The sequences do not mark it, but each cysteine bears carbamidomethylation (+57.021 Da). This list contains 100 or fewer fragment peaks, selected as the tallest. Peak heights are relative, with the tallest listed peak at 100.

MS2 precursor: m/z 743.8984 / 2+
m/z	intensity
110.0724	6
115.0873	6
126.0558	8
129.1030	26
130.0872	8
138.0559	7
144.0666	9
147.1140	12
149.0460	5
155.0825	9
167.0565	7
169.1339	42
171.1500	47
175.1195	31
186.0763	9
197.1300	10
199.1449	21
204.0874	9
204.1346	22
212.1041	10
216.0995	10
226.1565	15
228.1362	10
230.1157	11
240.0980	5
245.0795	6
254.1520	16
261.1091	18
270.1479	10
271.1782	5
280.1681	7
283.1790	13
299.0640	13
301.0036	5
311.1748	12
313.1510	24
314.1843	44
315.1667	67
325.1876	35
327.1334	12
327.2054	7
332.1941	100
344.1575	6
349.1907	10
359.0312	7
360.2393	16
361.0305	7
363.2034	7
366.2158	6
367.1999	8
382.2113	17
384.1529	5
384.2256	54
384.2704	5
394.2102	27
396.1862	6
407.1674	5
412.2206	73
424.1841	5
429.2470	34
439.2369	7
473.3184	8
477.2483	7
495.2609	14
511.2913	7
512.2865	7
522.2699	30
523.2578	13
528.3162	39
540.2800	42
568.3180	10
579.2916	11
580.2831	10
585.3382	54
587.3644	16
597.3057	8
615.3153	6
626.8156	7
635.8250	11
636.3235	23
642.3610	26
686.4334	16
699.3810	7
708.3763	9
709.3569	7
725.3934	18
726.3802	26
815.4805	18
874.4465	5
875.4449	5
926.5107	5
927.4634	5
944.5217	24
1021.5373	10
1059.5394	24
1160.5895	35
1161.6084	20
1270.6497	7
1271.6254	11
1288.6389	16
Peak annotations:
y1 +R 175.1195
y3 +GK 360.2393
y4 +I 473.3184
y5 +N 587.3644
y6 +V 686.4334
y7 +E 815.4805
y8 +E 944.5217
y9 +D 1059.5394
y10 +T 1160.5895
y11 +Q 1288.6389
b2 +VV 199.1449
b3 +Q 327.2054
y8-H2O 926.5107
y11-H2O 1270.6497
y11-NH3 1271.6254
y11-H2O++ 635.8250
y11-NH3++ 636.3235
a2 171.1500
internal VNIG 384.2256
Call: VVQTDEEVNIGKR 0.99
Modified residues: none
Elemental formula: C62H107N19O23
Error: +2.4 ppm
Matched intensity: 23%
Cleavages seen: 10 of 12
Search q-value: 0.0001
Protein match: Putative nitric oxide detoxifying norVW flavorubredoxin (norVW, Q1Q1M6)
Residues: 122-134
Order not shown by the fragments: G11-K12

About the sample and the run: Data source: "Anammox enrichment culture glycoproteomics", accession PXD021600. Species listed for the study: Candidatus Kuenenia stuttgartensis and Candidatus Brocadia sapporoensis. Experimental condition: material: enrichment culture biomass. Enzymatic digestion was performed using trypsin. Run on Q Exactive, fragmented with HCD.